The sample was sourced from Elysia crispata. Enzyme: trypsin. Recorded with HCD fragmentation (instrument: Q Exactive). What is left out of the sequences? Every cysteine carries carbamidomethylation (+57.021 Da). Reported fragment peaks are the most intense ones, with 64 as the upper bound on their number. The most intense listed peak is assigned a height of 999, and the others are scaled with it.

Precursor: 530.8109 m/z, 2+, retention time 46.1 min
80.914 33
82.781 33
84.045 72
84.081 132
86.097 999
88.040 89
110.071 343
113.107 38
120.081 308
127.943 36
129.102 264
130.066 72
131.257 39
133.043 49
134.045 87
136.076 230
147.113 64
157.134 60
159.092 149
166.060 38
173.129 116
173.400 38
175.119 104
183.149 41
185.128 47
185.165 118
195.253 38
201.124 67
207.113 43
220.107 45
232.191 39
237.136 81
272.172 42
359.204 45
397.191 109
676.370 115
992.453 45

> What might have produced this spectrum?
LATVFGISPR, probability 0.98

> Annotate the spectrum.
86.097 Imm-L/I | 120.081 Imm-F | 173.129 internal TV-CO | 676.370 y6 | 175.119 y1 | 201.124 internal TV | 157.134 a2 | 185.128 b2 | 359.204 y3 | 272.172 y2